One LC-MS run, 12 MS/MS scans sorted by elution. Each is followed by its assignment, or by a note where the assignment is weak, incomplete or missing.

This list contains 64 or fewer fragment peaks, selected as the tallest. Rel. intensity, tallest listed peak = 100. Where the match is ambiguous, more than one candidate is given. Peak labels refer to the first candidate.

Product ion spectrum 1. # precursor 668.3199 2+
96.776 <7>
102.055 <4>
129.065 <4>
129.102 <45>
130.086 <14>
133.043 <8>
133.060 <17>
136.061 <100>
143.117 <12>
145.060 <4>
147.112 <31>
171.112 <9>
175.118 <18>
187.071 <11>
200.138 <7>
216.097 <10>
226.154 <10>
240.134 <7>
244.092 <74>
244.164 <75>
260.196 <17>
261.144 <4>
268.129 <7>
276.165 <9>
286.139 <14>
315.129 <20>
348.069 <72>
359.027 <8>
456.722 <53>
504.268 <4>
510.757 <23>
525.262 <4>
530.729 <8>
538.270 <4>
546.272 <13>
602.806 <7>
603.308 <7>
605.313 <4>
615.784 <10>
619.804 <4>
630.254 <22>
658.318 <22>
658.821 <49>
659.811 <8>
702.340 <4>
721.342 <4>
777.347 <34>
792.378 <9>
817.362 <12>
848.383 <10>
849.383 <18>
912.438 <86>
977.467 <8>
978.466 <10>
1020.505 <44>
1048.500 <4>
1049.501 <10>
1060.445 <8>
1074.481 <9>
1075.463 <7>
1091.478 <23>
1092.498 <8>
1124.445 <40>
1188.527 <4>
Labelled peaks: y1 +K 147.112, y2 +P 244.164, y9 1020.505, y9²⁺ 510.757, y10²⁺ +A 546.272, b2 +DQ 244.092, b3 +A 315.129, b10 1091.478, b11 +P 1188.527, y1-H2O 129.102, y1-NH3 130.086, y2-H2O 226.154, a2 216.097, internal APA 240.134, internal PAELN 525.262, imm. E 102.055
Candidate: DQAPAELNHDPK via the M+1 peak (confidence 40%); alternatively something unlisted (confidence 60%)

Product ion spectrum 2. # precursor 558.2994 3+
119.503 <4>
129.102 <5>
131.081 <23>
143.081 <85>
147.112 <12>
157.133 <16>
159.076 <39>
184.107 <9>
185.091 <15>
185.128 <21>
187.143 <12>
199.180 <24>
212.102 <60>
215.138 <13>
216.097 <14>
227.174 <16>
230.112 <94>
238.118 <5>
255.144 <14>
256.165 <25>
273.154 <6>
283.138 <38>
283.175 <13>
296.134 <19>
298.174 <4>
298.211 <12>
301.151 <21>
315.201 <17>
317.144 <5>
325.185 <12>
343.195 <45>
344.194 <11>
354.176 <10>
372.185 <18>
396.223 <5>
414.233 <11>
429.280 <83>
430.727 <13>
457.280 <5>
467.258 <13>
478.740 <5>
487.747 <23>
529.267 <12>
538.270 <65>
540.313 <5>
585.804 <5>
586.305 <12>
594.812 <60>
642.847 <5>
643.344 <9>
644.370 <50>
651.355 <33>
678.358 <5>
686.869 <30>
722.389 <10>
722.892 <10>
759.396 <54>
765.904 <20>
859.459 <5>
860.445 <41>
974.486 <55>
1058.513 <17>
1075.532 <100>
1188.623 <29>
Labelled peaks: y1 +K 147.112, y6 759.396, y7 +T 860.445, y7²⁺ 430.727, y8 +N 974.486, y8²⁺ 487.747, y9 +T 1075.532, y9²⁺ 538.270, y10 +I 1188.623, y10²⁺ 594.812, y11²⁺ +L 651.355, y12²⁺ +A 686.869, y13²⁺ +A 722.389, y14²⁺ +S 765.904, b2 +AA 143.081, b3 +S 230.112, b4 +A 301.151, b5 +A 372.185, y1-H2O 129.102, y2-H2O 315.201, y4-H2O 540.313, y8-H2O²⁺ 478.740, y9-NH3 1058.513, y9-H2O²⁺ 529.267, y10-H2O²⁺ 585.804, y10-NH3²⁺ 586.305, y11-NH3²⁺ 642.847, y12-NH3²⁺ 678.358, b3-H2O 212.102, b4-H2O 283.138, b5-H2O 354.176, b6-H2O 467.258, a4 273.154, a5 344.194, internal AS-CO 131.081, internal AL-CO 157.133, internal AS 159.076, internal AL 185.128, internal IT-CO 187.143, internal LI-CO 199.180, internal IT 215.138, internal TN 216.097, internal LI 227.174, internal AAL 256.165, internal ALI 298.211, internal TNT 317.144, internal SAAL 343.195, y13²⁺ 13C 722.892
Candidate: AASAALITNTNSQPK[Carboxymethyl]K (confidence 75%); alternatively something unlisted (confidence 25%)

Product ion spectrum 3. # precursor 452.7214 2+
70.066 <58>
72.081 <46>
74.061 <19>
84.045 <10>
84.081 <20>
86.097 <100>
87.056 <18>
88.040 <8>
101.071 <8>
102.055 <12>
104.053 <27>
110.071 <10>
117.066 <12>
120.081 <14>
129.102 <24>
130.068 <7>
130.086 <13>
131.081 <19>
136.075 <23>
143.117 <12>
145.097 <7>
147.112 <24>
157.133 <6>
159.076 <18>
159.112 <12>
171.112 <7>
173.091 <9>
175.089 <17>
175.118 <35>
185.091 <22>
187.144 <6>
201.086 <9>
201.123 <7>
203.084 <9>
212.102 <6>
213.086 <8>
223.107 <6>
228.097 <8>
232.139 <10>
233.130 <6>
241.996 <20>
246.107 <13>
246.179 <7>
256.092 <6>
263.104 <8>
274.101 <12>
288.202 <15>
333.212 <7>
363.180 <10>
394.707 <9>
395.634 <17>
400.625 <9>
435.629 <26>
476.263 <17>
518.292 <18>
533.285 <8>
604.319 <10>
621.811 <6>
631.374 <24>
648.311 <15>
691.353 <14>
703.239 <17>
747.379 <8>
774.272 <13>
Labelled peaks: y1 +R 175.118, y2 +G 232.139, y3 +M 363.180, y4 +L 476.263, y5 +Q 604.319, y6 +S 691.353, y7²⁺ +P 394.707, b2 +DP 213.086, a1 88.040, a2 185.091, imm. P 70.066, imm. Q-NH3 84.045, imm. L/I 86.097, imm. Q 101.071, imm. M 104.053
Candidate: DPSQLMGR via the M+1 peak (confidence 98%)
Bonds covered: 7 of 7
Order not shown by the fragments: none

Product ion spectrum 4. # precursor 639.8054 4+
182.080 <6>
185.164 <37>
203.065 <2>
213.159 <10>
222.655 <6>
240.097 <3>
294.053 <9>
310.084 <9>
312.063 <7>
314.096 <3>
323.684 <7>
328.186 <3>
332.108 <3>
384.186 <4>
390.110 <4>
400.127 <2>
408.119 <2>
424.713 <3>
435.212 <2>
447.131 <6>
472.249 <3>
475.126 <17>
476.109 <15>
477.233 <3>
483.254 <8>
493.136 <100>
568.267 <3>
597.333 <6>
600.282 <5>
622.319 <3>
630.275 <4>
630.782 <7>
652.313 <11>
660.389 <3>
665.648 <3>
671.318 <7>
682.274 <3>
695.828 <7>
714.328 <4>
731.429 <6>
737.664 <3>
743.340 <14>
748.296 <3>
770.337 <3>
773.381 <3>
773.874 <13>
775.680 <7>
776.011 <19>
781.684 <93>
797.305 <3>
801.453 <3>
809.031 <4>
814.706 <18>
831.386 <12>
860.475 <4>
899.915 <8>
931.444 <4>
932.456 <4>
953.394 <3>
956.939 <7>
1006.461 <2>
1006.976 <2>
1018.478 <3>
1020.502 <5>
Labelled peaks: y3²⁺ +IRR 222.655, y5²⁺ +SD 323.684, y7²⁺ +SD 424.713, y10²⁺ +TGE 568.267, y12²⁺ +PA 652.313, y12³⁺ 435.212, y13²⁺ +S 695.828, y15²⁺ +GV 773.874, y16²⁺ +D 831.386, y17²⁺ +H 899.915, y17³⁺ 600.282, y18²⁺ +N 956.939, y19³⁺ +V 671.318, y20³⁺ +E 714.328, y21³⁺ +S 743.340, y22³⁺ +D 781.684, y23³⁺ +V 814.706, b2 +LV 213.159, b3 +D 328.186, a2 185.164, internal DS 203.065, internal DSE-H2O 314.096, internal DSE 332.108, internal SDIR 472.249
Candidate: LVDSEVNHDGVSPATGESDSDIRR via the M+1 peak (confidence 99%)
Bonds covered: 15 of 23
Order not shown by the fragments: G10-V11, P13-A14, T15-E17, S18-D19, S20-D21, I22-R24

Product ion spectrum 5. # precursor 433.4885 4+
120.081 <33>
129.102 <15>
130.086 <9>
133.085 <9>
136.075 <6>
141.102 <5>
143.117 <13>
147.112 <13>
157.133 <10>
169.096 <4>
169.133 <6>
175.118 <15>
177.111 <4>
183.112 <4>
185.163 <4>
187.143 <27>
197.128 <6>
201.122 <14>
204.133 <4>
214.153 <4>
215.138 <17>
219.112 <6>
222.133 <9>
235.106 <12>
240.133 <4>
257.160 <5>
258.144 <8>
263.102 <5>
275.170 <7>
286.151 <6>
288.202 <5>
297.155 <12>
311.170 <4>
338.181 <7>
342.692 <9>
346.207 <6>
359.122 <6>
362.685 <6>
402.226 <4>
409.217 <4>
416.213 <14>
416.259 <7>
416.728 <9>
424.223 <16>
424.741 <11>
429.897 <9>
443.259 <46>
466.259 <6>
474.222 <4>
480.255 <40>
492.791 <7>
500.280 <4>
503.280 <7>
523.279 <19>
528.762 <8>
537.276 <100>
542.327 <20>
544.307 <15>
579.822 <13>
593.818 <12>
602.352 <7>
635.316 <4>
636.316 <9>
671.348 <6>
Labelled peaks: y1 +K 147.112, y2 +Q 275.170, y3 +A 346.207, y4 +P 443.259, y4²⁺ 222.133, y5 +T 544.307, b4²⁺ 286.151, b5²⁺ +I 342.692, b7²⁺ +FQ 480.255, b8²⁺ +N 537.276, b9²⁺ +L 593.818, b10³⁺ +T 429.897, y1-H2O 129.102, y1-NH3 130.086, y2-H2O 257.160, y2-NH3 258.144, b8-NH3²⁺ 528.762, internal PA-CO 141.102, internal PA 169.096, internal LT-CO 187.143, internal LT-H2O 197.128, internal LT 215.138, internal PAQ 297.155, imm. F 120.081
Candidate: RREEIFQNLTPAQK via the M+1 peak (confidence 99%)
Bonds covered: 9 of 13
Order not shown by the fragments: R1-E4, F6-Q7

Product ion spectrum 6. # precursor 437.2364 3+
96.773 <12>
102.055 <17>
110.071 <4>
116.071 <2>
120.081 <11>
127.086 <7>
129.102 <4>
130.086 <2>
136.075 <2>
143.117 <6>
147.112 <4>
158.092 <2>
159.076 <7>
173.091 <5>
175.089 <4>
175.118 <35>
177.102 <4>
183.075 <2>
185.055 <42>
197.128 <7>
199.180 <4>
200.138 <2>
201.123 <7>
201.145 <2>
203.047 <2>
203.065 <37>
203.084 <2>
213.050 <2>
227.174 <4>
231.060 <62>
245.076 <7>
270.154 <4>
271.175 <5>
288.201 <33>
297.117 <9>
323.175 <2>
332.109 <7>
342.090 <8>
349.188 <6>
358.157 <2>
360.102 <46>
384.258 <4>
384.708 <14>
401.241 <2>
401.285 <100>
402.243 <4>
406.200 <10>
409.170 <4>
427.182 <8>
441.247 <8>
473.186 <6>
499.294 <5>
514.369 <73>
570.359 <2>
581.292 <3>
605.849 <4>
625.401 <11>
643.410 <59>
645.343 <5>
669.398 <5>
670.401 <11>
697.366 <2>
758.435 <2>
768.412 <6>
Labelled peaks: y1 +R 175.118, y4 +GIG 402.243, y5²⁺ +H 270.154, y7 +GT 697.366, y7²⁺ 349.188, y8 +A 768.412, y8²⁺ 384.708, y9²⁺ +L 441.247, y1-NH3 158.092, b2-H2O 183.075, b3-H2O 297.117, a1 102.055, a2 173.091, imm. H 110.071
Candidate: EANLLAGTHGIGR via the M+1 peak (confidence 55%); alternatively something unlisted (confidence 45%)

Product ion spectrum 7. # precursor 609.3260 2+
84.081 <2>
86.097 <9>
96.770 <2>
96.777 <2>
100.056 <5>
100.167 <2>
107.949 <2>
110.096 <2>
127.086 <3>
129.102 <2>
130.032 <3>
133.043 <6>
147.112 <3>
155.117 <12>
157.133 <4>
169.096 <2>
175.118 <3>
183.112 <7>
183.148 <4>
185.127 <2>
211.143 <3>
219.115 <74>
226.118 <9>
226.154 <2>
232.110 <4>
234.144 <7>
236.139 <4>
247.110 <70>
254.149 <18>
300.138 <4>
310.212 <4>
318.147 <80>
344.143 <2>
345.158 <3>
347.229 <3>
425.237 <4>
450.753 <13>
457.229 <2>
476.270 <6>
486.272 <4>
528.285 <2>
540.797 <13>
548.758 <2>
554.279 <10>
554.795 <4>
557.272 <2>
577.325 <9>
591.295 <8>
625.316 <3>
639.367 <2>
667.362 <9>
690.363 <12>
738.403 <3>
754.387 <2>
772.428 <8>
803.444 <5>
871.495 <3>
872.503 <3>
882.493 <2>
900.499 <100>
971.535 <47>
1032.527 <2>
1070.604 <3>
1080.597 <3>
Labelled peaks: no ion series assigned
Candidate: no confident match

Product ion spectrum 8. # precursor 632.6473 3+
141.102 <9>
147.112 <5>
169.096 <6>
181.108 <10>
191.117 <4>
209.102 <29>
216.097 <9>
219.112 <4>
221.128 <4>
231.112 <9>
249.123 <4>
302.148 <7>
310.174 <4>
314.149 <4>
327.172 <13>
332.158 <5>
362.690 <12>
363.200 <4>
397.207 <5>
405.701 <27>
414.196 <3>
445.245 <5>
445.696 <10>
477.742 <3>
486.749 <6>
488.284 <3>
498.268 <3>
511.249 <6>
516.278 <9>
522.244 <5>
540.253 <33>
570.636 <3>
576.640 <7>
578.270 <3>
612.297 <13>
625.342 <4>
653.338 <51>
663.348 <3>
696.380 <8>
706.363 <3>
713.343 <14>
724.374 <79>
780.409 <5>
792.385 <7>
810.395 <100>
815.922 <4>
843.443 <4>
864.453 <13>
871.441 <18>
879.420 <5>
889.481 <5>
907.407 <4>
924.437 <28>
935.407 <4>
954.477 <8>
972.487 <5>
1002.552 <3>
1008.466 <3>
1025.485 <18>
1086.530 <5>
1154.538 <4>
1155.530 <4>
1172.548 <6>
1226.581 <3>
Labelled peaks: y1 +K 147.112, y2 +Y 310.174, y3 +S 397.207, y4 +N 511.249, y5 +T 612.297, y6 +T 713.343, y7 +P 810.395, y7²⁺ 405.701, y8 +N 924.437, y9 +T 1025.485, y10 +F 1172.548, b2 +HA 209.102, b5 +P[Oxidation]AF 540.253, b6 +L 653.338, b6²⁺ 327.172, b7 +A 724.374, b7²⁺ 362.690, b8 +F 871.441, b9 +T 972.487, b9²⁺ 486.749, b10 +N 1086.530, y7-H2O 792.385, y8-NH3 907.407, y9-NH3 1008.466, y10-H2O 1154.538, y10-NH3 1155.530, y10-NH3²⁺ 578.270, b5-H2O 522.244, b7-H2O 706.363, b9-H2O 954.477, b9-H2O²⁺ 477.742, a2 181.108, a6 625.342, a7 696.380, a8 843.443, internal AF-CO 191.117, internal TN 216.097, internal AF 219.112, internal FT-CO 221.128, internal FT-H2O 231.112, internal FT 249.123, internal P[Oxidation]AF 332.158, internal TNPT 414.196, internal P[Oxidation]AFL 445.245, internal P[Oxidation]AFLA 516.278, internal P[Oxidation]AFLAF 663.348
Candidate: HAP[Oxidation]AFLAFTNPTTNSYK (confidence 70%); alternatively something unlisted (confidence 30%)

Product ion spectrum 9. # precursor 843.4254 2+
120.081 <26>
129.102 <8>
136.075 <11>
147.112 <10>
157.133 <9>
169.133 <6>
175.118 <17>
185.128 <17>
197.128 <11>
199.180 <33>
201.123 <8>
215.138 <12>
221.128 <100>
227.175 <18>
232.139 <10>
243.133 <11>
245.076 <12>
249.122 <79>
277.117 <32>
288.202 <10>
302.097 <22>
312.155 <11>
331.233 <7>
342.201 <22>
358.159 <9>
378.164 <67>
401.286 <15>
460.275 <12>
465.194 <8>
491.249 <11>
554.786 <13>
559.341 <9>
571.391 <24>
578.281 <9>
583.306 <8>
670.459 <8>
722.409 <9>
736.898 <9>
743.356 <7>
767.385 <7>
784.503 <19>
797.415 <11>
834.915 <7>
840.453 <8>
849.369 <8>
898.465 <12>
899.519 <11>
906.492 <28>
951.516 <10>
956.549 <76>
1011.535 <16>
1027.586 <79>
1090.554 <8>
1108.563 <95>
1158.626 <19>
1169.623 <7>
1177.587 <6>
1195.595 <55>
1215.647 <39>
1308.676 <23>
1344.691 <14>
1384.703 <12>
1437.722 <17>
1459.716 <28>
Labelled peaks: y1 +K 147.112, y3 +AL 331.233, y4 +E 460.275, y5 +V 559.341, y6 +Y 722.409, y9 +PSW[Oxidation] 1108.563, y9²⁺ 554.786, y10 +S 1195.595, y11 +L 1308.676, y12 +E 1437.722, b2 +TF 249.122, b3 +E 378.164, b4 +L 491.249, b5 +S 578.281, y1-H2O 129.102, y9-H2O 1090.554, y10-H2O 1177.587, a2 221.128, p-NH3²⁺ 834.915, internal AL-CO 157.133, internal AL 185.128, internal LS 201.123, internal EL-CO 215.138, internal EL 243.133, internal FE 277.117, imm. F 120.081, imm. Y 136.075
Candidate: TFELSPSW[Oxidation]YVEALK (confidence 65%); alternatively TFELSP[Oxidation]SWYVEALK (confidence 10%); alternatively something unlisted (confidence 25%)
Same sequence; the site is what is uncertain.

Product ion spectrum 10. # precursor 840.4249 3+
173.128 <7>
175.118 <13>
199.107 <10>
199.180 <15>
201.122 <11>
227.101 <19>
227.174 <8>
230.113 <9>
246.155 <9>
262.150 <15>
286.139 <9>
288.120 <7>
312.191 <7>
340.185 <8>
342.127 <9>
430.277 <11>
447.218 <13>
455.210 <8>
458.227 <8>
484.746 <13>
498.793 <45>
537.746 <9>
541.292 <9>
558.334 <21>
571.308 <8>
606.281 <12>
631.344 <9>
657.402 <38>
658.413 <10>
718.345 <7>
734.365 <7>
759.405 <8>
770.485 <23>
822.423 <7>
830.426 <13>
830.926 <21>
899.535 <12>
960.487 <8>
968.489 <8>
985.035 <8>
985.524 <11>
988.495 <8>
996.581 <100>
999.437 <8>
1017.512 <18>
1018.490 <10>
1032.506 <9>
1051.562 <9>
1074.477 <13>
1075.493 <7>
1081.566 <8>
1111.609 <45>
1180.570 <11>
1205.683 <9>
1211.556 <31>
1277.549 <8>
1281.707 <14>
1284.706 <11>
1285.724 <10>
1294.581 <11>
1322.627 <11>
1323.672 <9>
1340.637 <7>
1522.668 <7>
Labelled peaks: y1 +R 175.118, y2 +A 246.155, y4 +AI 430.277, y5 +Q 558.334, y6 +V 657.402, y7 +I 770.485, y8 +E 899.535, y9 +P 996.581, y9²⁺ 498.793, y10 +D 1111.609, y12 +GI 1281.707, b2 +LS 201.122, b5 +GEA 458.227, b6 +L 571.308, b7 +M[Oxidation] 718.345, b11 1074.477, b13 +YG 1294.581, b15 +ID 1522.668, b13-NH3 1277.549, a2 173.128, internal PE-CO 199.107, internal PE 227.101, internal GID 286.139, internal PEI 340.185, internal DPE 342.127, internal IDPE 455.210
Candidate: LSGEALM[Oxidation]GNQGYGIDPEIVQAIAR via the M+1 peak (confidence 99%)
Bonds covered: 16 of 23
Order not shown by the fragments: L1-S2, G3-A5, G8-G11, A21-I22

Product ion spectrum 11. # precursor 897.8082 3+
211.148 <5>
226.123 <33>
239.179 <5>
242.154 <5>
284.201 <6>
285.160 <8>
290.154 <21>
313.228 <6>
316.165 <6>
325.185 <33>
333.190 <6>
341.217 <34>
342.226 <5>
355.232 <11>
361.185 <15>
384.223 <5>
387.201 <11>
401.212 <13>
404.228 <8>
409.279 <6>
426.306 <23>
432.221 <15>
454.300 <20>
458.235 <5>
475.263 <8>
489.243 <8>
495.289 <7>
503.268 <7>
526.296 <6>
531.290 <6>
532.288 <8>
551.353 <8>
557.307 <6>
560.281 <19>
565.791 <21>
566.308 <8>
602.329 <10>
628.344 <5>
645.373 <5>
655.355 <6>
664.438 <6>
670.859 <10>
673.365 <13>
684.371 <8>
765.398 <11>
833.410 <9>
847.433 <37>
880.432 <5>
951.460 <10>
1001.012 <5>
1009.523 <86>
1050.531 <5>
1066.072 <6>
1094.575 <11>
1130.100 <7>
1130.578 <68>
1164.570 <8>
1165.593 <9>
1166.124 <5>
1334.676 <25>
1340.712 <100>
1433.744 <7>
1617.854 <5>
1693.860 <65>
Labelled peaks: y3 +PER 401.212, y6 +LNH 765.398, y7 +D 880.432, y8 +A 951.460, y9 +V 1050.531, y10 +N 1164.570, y12 +GL 1334.676, y13 +V 1433.744, y15 +PY 1693.860, y15²⁺ 847.433, y18²⁺ +PQV 1009.523, y19²⁺ +L 1066.072, y20²⁺ +G 1094.575, y21²⁺ +A 1130.100, b4 361.185, b5 +A 432.221, b7 +AG 560.281, b8 +L 673.365, y18-NH3²⁺ 1001.012, b8-H2O 655.355, a4 333.190, a5 404.228, a7 532.288, a8 645.373, internal PQV 325.185, internal VGLN 384.223, internal PQVPYV 684.371
Candidate: AAFAAAGLPQVPYVGLNVADLNHPER via the M+1 peak (confidence 99%)
Bonds covered: 14 of 25
Order not shown by the fragments: A1-A4, P9-V11, P12-Y13, G15-L16, L21-H23, P24-R26

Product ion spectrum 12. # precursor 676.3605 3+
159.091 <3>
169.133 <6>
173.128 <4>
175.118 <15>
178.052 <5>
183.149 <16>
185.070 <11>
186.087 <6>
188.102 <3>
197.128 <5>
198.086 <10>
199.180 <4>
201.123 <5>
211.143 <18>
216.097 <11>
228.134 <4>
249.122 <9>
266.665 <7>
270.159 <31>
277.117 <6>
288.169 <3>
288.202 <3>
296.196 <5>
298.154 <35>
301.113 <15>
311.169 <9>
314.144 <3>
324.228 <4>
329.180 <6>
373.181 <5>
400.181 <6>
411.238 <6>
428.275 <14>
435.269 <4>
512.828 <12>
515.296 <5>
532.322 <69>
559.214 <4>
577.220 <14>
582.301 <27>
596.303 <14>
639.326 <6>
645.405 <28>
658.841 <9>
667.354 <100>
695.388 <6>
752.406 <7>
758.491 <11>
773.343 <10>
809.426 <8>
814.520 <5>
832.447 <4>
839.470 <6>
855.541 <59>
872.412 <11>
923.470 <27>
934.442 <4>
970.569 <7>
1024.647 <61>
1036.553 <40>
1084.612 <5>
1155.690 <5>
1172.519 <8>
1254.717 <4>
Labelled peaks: y1 +R 175.118, y2 +I 288.202, y3 +F 435.269, y4 +P 532.322, y4²⁺ 266.665, y5 +I 645.405, y6 +I 758.491, y7 +P 855.541, y7²⁺ 428.275, y9 +DN 1084.612, y11 +VA 1254.717, b2 +FE 277.117, b5 +N[Deamidated]GQ 577.220, b7 +PV 773.343, b8 +V 872.412, b11 +ADN 1172.519, y4-NH3 515.296, b5-H2O 559.214, a2 249.122, internal PVV 296.196, internal N[Deamidated]GQ 301.113, internal PII 324.228, internal VADN 400.181, internal PVVADN 596.303
Candidate: FEN[Deamidated]GQPVVADNPIIPFIR (confidence 90%); alternatively FENGQ[Deamidated]PVVADNPIIPFIR (confidence 5%)
Same sequence; the site is what is uncertain.
Precursor error: +3.6 ppm
Bonds covered: 12 of 17
Order not shown by the fragments: F1-E2, N3-Q5, P6-V7, D10-N11

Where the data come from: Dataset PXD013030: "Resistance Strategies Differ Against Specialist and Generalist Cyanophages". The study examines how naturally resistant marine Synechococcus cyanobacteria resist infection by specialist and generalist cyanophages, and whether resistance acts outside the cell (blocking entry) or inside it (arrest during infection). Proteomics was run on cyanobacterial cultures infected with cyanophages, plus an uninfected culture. Sample conditions: organism: Synechococcus; treatment: cyanophage infection. Enzyme: trypsin. Tandem mass spectra were obtained on Q Exactive by means of HCD fragmentation.